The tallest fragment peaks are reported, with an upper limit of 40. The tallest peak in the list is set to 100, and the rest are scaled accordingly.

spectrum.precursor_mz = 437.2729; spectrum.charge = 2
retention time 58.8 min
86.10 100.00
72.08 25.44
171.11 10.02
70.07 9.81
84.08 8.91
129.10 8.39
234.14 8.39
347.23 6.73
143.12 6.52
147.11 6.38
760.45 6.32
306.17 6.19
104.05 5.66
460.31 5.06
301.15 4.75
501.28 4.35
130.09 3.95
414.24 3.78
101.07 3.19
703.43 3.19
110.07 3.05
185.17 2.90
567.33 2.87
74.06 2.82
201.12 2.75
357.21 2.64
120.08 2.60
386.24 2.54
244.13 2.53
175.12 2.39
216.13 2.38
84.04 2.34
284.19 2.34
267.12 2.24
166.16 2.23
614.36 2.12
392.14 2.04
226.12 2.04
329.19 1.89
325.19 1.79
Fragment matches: 147.11 [y1 +K]; 234.14 [y2 +S]; 347.23 [y3 +I]; 460.31 [y4 +I]; 703.43 [y7 +SGV]; 760.45 [y8 +G]; 171.11 [b2 +LG]; 414.24 [b5 +SGV]; 129.10 [y1-18]; 130.09 [y1-17]; 216.13 [y2-18]; 143.12 [a2]; 386.24 [a5]; 201.12 [internal IS]; 226.12 [internal SGV-18]; 244.13 [internal SGV]; 301.15 [internal GSGV]; 357.21 [internal SGVI]; 72.08 [V immonium]; 84.08 [K-17 immonium]; 86.10 [L/I immonium]
Assignment: LGSGVIISK
Match confidence: very high
Modified residues: none | Elemental formula: C39H72N10O12 | Theoretical neutral mass: 872.5331 Da | Precursor error: -2.1 ppm | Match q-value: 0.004 | Specificity: one end was not made by the enzyme

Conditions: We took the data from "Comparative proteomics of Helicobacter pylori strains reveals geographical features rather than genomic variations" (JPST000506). Recorded for this sample: organism: Helicobacter pylori. Proteolytic enzyme: trypsin.